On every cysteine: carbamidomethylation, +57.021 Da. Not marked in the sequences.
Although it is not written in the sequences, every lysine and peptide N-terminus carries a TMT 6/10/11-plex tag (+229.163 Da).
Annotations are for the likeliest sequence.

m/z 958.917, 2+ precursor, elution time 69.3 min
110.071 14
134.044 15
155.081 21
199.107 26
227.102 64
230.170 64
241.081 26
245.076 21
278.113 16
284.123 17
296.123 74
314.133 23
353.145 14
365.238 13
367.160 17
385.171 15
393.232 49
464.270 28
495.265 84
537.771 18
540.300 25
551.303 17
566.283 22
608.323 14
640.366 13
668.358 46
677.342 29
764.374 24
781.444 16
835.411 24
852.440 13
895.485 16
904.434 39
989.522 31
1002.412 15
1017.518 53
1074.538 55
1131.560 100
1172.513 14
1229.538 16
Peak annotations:
- 134.044: y1 +D
- 393.232: b1 +Y
- 540.300: b2 +F
- 668.358: b3 +Q
- 781.444: b4 +I
- 895.485: b5 +N
- 245.076: y2-H2O
- 365.238: a1
- 640.366: a3
- 230.170: intact tag
Putative IDs: {"YFQINQDEEEEED": "confident, 99%"}
Matched intensity: 23%
Taxon: Homo sapiens
Order not fixed by the main ion series: Q6-E12

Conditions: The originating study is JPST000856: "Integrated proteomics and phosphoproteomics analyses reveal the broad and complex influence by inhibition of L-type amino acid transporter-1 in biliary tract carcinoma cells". Organism of origin: Homo sapiens. The sample: strain: KKU-213; material: biliary tract cancer cells; extract: IMAC phosphopeptide enrichment. Digestion was done with trypsin. For these measurements the instrument was Q Exactive.